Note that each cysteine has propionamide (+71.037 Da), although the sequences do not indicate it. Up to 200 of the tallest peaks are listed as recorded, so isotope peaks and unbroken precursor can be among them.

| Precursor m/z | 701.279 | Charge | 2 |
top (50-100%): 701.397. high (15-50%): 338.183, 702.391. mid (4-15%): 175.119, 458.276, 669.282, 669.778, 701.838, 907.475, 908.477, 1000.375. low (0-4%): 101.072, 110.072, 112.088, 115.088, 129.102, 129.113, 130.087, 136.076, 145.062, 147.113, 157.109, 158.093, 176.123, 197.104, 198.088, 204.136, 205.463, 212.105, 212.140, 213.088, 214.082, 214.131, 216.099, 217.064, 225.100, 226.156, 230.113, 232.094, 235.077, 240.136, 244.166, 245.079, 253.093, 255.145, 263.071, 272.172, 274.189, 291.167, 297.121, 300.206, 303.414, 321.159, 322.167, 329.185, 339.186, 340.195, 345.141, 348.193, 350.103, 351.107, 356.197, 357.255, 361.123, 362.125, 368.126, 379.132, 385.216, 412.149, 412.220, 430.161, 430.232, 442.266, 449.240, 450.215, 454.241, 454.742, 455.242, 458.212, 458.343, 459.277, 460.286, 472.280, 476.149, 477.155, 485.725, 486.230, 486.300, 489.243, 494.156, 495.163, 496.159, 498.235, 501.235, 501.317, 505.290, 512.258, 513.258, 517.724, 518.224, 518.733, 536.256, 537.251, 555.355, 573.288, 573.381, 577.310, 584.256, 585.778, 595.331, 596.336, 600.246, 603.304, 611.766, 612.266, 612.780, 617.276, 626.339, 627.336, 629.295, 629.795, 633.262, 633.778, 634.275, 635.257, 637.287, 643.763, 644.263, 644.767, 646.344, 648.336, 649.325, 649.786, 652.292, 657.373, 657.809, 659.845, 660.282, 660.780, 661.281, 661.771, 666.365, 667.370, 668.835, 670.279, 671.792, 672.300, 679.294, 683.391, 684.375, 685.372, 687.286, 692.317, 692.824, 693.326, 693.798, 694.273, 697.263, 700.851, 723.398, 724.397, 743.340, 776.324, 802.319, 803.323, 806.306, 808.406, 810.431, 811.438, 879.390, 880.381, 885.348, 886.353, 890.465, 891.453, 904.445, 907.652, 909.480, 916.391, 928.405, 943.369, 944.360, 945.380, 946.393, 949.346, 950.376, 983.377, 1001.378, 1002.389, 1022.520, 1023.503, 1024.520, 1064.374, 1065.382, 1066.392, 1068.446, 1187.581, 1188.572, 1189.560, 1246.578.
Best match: DHDYRDM[Oxidation]DYR
Confidence: 98%
Molecular formula: C57H80N18O22S
Calculated mass: 1400.5415 Da
Matched intensity: 22%
Backbone bonds with an ion: 8 of 9
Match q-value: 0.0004
From protein: RNA-binding protein 10 (RBM10, P98175)
Protein's organism: Homo sapiens
Observed mass: 1400.543 Da
Residues whose order the peaks leave open: Y4-R5
Marked peaks: 110.072 -> immonium H, 112.088 -> immonium R-NH3, 129.113 -> immonium R, 136.076 -> immonium Y, 157.109 -> y1-H2O, 158.093 -> y1-NH3, 175.119 -> y1, 176.123 -> y1+i, 225.100 -> a2, 253.093 -> b2, 321.159 -> y2-NH3, 338.183 -> y2, 339.186 -> y2+i, 368.126 -> b3, 485.725 -> y7-CH4SO²⁺, 486.230 -> y7-CH4SO²⁺+i, 517.724 -> y7²⁺, 518.224 -> y7²⁺+i, 600.246 -> y4, 611.766 -> y9-CH4SO²⁺, 612.266 -> y9-CH4SO²⁺+i, 635.257 -> y9-NH3²⁺, 643.763 -> y9²⁺, 644.263 -> y9²⁺+i, 644.767 -> y9²⁺+2i, 669.282 -> b5-H2O, 687.286 -> b5, 697.263 -> y5-H2O, 802.319 -> b6, 803.323 -> b6+i, 885.348 -> b7-CH4SO, 886.353 -> b7-CH4SO+i, 949.346 -> b7, 1000.375 -> b8-CH4SO, 1001.378 -> b8-CH4SO+i, 1002.389 -> b8-CH4SO+2i, 1064.374 -> b8, 1065.382 -> b8+i, 1066.392 -> b8+2i

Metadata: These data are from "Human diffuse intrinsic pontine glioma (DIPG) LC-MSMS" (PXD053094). The material is from Homo sapiens. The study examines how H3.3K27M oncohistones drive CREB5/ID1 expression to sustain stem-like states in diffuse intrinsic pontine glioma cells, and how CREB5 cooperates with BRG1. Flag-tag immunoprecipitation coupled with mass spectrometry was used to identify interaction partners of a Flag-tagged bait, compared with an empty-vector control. Sample conditions: material: anti-Flag immunoprecipitate from whole-cell lysate; extract: Flag affinity pull-down, SDS-PAGE gel bands. The protein sample was treated with trypsin for digestion. Note that the data were acquired on Q Exactive HF with HCD fragmentation.